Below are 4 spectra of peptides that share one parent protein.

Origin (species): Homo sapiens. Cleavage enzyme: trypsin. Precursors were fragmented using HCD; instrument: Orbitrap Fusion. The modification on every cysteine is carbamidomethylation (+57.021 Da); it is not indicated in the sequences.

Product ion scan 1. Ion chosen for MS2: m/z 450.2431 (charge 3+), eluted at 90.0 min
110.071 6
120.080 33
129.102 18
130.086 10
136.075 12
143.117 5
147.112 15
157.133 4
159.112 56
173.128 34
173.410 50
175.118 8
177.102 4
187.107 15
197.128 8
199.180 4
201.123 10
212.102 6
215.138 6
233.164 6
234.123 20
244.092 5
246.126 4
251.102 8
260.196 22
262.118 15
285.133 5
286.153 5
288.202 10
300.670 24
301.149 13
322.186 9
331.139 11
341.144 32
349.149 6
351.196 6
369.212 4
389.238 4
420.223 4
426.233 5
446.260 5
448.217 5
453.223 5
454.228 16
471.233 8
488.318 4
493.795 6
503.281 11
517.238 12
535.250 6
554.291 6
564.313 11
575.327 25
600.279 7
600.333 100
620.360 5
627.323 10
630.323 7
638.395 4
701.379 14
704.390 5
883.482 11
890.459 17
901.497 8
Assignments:
- 147.112: y1+ +K
- 260.196: y2+ +I
- 389.238: y3+ +E
- 503.281: y4+ +N
- 600.333: y5+ +P
- 300.670: y5++
- 701.379: y6+ +T
- 351.196: y6++
- 901.497: y8+ +SL
- 187.107: b2+ +SV
- 301.149: b3+ +N
- 448.217: b4+ +F
- 535.250: b5+ +S
- 129.102: y1-H2O+
- 130.086: y1-NH3+
- 883.482: y8-H2O+
- 517.238: b5-H2O+
- 630.323: b6-H2O+
- 159.112: a2+
- 420.223: a4+
- 173.128: internal-SL-CO
- 197.128: internal-LT-H2O
- 201.123: internal-SL
- 212.102: internal-PN
- 215.138: internal-LT
- 234.123: internal-NF-CO
- 244.092: internal-NE
- 262.118: internal-NF
- 331.139: internal-NFS-H2O
- 341.144: internal-PNE
- 349.149: internal-NFS
- 426.233: internal-LTPN
- 454.228: internal-PNEI
- 120.080: immonium F
Ranked matches:
1) SVNFSLTPNEIK [almost certain]

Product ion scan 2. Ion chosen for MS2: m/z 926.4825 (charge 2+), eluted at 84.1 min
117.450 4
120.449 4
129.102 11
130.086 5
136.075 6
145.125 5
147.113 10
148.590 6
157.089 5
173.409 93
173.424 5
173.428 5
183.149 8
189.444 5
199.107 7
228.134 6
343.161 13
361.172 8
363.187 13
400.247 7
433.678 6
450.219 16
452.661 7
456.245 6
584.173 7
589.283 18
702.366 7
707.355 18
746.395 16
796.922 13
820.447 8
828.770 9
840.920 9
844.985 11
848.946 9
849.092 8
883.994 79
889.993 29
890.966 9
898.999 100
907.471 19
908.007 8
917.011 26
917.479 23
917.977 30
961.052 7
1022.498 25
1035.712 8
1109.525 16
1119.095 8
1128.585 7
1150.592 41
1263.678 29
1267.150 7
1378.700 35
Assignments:
- 147.113: y1+ +K
- 363.187: y3+ +SE
- 450.219: y4+ +S
- 707.355: y7+ +SAV
- 820.447: y8+ +I
- 907.471: y9+ +S
- 1022.498: y10+ +D
- 1150.592: y11+ +K
- 1263.678: y12+ +I
- 1378.700: y13+ +D
- 746.395: y14++ +L
- 796.922: y15++ +T
- 890.966: y17++ +ST
- 361.172: b4+
- 589.283: b6+ +LD
- 702.366: b7+ +I
- 129.102: y1-H2O+
- 130.086: y1-NH3+
- 343.161: b4-H2O+
- 456.245: b5-H2O+
- 1128.585: b11-NH3+
- 917.479: precursor-H2O++
- 917.977: precursor-H2O++ iso1
Ranked matches:
1) ASTTLDIKDSISAVSSEK [almost certain]

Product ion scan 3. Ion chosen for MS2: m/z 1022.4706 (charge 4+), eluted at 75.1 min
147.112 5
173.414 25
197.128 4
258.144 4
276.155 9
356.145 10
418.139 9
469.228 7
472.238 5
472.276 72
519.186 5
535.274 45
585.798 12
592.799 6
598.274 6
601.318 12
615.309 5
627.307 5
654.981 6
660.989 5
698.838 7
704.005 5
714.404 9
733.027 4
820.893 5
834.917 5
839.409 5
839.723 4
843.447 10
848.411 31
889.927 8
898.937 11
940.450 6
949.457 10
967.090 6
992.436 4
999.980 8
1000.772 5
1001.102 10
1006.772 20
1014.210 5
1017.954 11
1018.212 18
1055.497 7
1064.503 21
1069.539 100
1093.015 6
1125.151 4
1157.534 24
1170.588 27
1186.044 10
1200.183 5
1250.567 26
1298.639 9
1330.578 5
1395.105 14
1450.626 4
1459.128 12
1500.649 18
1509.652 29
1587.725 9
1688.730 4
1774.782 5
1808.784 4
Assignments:
- 147.112: y1+ +K
- 276.155: y2+ +E
- 472.276: y4+ +PV
- 601.318: y5+ +E
- 714.404: y6+ +L
- 843.447: y7+ +E
- 1069.539: y9+ +PE
- 535.274: y9++
- 1170.588: y10+ +T
- 585.798: y10++
- 1298.639: y11+ +Q
- 1587.725: y13+ +CE
- 615.309: b5+
- 592.799: b11++
- 698.838: b13++ +PD
- 848.411: b16++ +EGI
- 898.937: b17++ +T
- 949.457: b18++ +T
- 999.980: b19++ +T
- 1064.503: b20++ +E
- 1093.015: b21++ +G
- 1157.534: b22++ +E
- 1186.044: b23++ +G
- 1250.567: b24++ +E
- 1330.578: b25++ +C
- 1395.105: b26++ +E
- 1459.128: b27++ +Q
- 1509.652: b28++ +T
- 1006.772: b28+++
- 1125.151: b31+++ +PEE
- 258.144: y2-H2O+
- 839.409: b16-H2O++
- 889.927: b17-H2O++
- 940.450: b18-H2O++
- 1055.497: b20-H2O++
- 1450.626: b27-NH3++
- 1500.649: b28-H2O++
- 1017.954: precursor-H2O++++
- 1018.212: precursor-NH3++++
- 197.128: internal-PV
- 356.145: internal-PEE
- 418.139: internal-CEQ
- 469.228: internal-PEEL
- 519.186: internal-CEQT
- 598.274: internal-PEELE
Ranked matches:
1) EREVTKGPAESPDEGITTTEGEGECEQTPEELEPVEK [almost certain]

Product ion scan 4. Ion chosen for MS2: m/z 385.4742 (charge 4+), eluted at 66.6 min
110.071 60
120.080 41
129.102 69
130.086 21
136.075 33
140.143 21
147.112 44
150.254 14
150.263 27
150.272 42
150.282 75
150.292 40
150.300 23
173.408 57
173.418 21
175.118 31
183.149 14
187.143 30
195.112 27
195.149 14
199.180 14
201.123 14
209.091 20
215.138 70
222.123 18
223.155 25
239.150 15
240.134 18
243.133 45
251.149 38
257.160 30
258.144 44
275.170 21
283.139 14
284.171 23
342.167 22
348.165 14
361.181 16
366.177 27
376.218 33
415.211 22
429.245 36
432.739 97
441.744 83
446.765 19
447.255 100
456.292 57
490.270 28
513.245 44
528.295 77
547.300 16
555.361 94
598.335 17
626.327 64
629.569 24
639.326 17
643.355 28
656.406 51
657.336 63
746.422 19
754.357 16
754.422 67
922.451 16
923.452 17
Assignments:
- 147.112: y1+ +K
- 275.170: y2+ +Q
- 376.218: y3+ +T
- 447.255: y4+ +A
- 251.149: b2+ +HL
- 366.177: b3+ +D
- 513.245: b4+ +F
- 626.327: b5+ +L
- 754.422: b6+ +K
- 441.744: b7++ +Q
- 490.270: b8++ +P
- 129.102: y1-H2O+
- 130.086: y1-NH3+
- 257.160: y2-H2O+
- 258.144: y2-NH3+
- 429.245: y4-H2O+
- 348.165: b3-H2O+
- 432.739: b7-H2O++
- 223.155: a2+
- 598.335: a5+
- 110.071: immonium H
- 120.080: immonium F
Ranked matches:
1) HLDFLKQPLATQK [almost certain]

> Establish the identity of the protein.
Microtubule-associated protein 1B (MAP1B, P46821).